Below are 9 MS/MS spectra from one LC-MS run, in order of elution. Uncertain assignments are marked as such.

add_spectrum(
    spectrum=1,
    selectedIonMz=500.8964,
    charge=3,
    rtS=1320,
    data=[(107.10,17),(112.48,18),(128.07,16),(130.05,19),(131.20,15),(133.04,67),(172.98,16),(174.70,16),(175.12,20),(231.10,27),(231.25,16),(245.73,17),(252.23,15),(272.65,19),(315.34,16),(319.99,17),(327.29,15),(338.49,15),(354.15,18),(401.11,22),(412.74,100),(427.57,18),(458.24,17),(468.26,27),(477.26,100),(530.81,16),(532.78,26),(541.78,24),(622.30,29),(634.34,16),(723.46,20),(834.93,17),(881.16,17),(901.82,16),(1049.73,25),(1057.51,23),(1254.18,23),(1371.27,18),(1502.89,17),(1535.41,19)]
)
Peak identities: 175.12: y1 +R, 412.74: y7^2, 477.26: y8^2 +E, 541.78: y9^2 +E, 468.26: y8-18^2, 532.78: y9-18^2, 401.11: b3-18, 231.10: a2, 133.04: imm C(cam)
First choice: EEC[Carbamidomethyl]EEGEIPRPR 85%
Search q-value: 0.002 | Order not fixed by the main ion series: E1-C3, G6-P11

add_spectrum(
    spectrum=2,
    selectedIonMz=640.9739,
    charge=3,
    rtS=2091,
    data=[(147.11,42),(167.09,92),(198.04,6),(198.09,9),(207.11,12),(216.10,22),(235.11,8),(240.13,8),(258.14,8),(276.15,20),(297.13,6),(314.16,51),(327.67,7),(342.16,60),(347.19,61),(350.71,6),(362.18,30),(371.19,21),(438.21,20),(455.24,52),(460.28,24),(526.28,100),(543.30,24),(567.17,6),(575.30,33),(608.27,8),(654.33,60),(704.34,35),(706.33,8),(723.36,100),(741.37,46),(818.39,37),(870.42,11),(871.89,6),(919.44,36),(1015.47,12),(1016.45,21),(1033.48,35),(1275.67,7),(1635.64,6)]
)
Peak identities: 147.11: y1 +K, 276.15: y2 +E, 347.19: y3 +A, 460.28: y4 +I, 575.30: y5 +D, 704.34: y6 +E, 818.39: y7 +N, 919.44: y8 +T, 1033.48: y9 +N, 342.16: b2 +[Carbamidomethyl]-HF, 455.24: b3 +L, 526.28: b4 +A, 654.33: b5 +Q, 327.67: b5^2, 741.37: b6 +S, 371.19: b6^2, 258.14: y2-18, 1015.47: y9-18, 1016.45: y9-17, 723.36: b6-18, 362.18: b6-18^2, 870.42: b7-18, 167.09: a1, 314.16: a2, 198.09: internal QS-18, 207.11: internal SF-28, 216.10: internal QS, 235.11: internal SF
First choice: [Carbamidomethyl]-HFLAQSFNTNEDIAEK 55%; or H[Carbamidomethyl]FLAQSFNTNEDIAEK 20%

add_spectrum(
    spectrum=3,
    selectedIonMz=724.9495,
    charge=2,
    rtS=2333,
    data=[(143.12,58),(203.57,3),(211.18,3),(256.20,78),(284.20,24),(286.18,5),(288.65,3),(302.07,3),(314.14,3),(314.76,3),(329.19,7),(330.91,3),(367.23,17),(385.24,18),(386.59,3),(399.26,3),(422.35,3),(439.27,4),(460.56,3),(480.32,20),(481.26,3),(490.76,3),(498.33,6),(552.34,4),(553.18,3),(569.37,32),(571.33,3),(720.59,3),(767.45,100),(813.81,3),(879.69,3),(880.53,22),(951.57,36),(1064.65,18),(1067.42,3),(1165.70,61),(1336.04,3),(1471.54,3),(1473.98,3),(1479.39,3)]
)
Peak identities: 329.19: y3 +PGR, 571.33: y5 +NK, 767.45: y7 +PV, 880.53: y8 +I, 951.57: y9 +A, 1064.65: y10 +L, 1165.70: y11 +T, 284.20: b2 +[Carbamidomethyl]-LI, 385.24: b3 +T, 498.33: b4 +L, 569.37: b5 +A, 367.23: b3-18, 480.32: b4-18, 143.12: a1, 256.20: a2, 286.18: internal TLA, 399.26: internal ITLA, 439.27: internal PVNK
First choice: [Carbamidomethyl]-LITLAIPVNKPGR 55%

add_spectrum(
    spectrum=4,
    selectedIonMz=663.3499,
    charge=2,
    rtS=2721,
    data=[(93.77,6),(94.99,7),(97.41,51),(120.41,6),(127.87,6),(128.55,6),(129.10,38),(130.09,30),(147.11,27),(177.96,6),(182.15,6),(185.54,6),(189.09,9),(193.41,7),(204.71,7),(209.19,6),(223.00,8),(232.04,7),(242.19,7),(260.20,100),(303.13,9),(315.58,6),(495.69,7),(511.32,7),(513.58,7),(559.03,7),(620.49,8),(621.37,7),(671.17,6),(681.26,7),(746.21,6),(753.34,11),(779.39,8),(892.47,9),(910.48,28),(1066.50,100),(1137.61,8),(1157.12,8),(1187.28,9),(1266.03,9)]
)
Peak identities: 147.11: y1 +K, 260.20: y2 +L, 910.48: y8, 1137.61: y10 +NI, 189.09: b2 +TS, 303.13: b3 +N, 753.34: b7, 1066.50: b10 +VVD, 129.10: y1-18, 130.09: y1-17, 242.19: y2-18, 779.39: y7-18, 892.47: y8-18
First choice: TSNILSDVVDLK with a sodium ion in place of a proton (+21.982 Da) (unlocalised) 90%
Source protein: Lectin (LE1, P05046)

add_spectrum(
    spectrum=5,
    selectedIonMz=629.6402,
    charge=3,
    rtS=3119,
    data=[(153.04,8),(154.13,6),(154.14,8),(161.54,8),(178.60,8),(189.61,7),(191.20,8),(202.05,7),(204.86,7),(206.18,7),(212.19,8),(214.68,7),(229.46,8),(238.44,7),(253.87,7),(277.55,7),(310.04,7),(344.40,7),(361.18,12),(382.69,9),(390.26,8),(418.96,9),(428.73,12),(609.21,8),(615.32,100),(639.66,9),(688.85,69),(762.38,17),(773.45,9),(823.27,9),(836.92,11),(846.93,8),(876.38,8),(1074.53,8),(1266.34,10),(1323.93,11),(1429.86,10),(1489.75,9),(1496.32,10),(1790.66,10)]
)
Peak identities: 361.18: y2 +E[Carbamidomethyl]R, 428.73: y6^2, 615.32: y9^2 +PFE, 688.85: y10^2 +F, 762.38: y11^2 +F
First choice: ESFFFPFELPREE[Carbamidomethyl]R 35%

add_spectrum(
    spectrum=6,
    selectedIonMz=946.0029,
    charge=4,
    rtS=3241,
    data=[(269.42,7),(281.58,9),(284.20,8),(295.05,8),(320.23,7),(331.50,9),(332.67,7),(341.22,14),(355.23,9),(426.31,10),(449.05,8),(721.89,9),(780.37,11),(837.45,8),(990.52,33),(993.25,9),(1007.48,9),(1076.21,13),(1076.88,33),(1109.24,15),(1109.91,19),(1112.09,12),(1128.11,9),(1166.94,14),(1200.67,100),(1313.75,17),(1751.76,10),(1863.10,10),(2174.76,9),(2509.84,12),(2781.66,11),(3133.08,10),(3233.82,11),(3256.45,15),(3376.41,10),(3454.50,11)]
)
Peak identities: 1200.67: y11, 1313.75: y12 +I, 990.52: y18^2, 1076.21: y29^3, 1109.24: y30^3 +V, 284.20: b3 +AVL, 341.22: b4 +G
First choice: AVLGLVSESETEKITLEPGDM[Oxidation]IHIPAGTPLYIVNR picked at isotope +2 55%

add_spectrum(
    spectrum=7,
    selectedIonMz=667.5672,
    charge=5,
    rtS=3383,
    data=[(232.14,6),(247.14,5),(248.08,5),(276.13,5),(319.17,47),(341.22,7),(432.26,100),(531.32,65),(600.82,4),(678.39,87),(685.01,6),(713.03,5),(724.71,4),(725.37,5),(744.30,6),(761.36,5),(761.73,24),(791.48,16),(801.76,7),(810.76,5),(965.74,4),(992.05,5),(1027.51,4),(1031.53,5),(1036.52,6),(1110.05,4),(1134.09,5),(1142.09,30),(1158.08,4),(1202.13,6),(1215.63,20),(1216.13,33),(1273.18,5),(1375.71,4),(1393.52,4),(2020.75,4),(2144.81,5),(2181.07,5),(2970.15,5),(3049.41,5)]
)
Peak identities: 232.14: y2 +GR, 319.17: y3 +S, 432.26: y4 +L, 531.32: y5 +V, 678.39: y6 +F, 791.48: y7 +L, 341.22: b3 +IVQ, 600.82: b10^2, 1142.09: b20^2, 761.73: b20^3, 1215.63: b21^2 +F, 810.76: b21^3, 247.14: internal FV, 276.13: internal QF, 1216.13: b21^2 iso1
First choice: IVQFQSK[Carbamidomethyl]PNTILLPHHADADFLLFVLSGR 25%

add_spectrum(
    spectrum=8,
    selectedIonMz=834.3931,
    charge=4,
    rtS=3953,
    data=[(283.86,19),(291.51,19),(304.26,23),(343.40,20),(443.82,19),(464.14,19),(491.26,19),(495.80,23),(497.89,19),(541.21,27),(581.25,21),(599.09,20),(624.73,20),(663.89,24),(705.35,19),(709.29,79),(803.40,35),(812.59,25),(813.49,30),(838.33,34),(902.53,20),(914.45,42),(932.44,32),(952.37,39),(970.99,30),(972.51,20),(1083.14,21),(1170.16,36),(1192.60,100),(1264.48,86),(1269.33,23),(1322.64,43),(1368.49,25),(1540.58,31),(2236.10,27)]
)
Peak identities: 803.40: y7, 932.44: y8 +E, 1192.60: y10 +FL, 709.29: b5, 838.33: b6 +E, 952.37: b7 +N, 541.21: b8^2 +E, 1264.48: b11-18
First choice: [Carbamidomethyl]-HQQEEENEGGSILSGFTLEFLEHAFSVDK 30%

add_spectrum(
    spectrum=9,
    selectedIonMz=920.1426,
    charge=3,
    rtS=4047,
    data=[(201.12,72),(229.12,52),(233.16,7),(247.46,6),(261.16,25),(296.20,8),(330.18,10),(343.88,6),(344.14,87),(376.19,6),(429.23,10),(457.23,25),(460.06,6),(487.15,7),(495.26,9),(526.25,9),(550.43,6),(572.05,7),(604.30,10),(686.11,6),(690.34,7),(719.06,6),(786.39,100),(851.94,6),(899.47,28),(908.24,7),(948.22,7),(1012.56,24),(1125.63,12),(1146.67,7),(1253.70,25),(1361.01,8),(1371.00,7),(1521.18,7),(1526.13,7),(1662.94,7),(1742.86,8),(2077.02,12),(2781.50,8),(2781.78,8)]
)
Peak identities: 495.26: y4, 786.39: y6 +PH[Carbamidomethyl], 899.47: y7 +L, 1012.56: y8 +L, 1125.63: y9 +L, 1253.70: y11 +GA, 1742.86: y15, 229.12: b2 +DL, 344.14: b3 +D, 457.23: b4 +I, 604.30: b5 +F, 201.12: a2, 429.23: a4, 233.16: internal IF-28, 261.16: internal IF, 376.19: internal DIF
First choice: DLDIFLSIVDMNEGALLLPH[Carbamidomethyl]FNSK 40%

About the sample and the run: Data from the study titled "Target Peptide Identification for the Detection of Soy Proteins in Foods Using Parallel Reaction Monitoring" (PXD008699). The sample analysed here came from Glycine max. The study sought target peptides for detecting soy protein in foods such as a cookie matrix using parallel reaction monitoring. Soy ingredients were extracted and digested and analysed by data-dependent discovery LC-MS/MS to find candidate peptides. The digesting enzyme was trypsin. MS instrument: Q Exactive | fragmentation: HCD.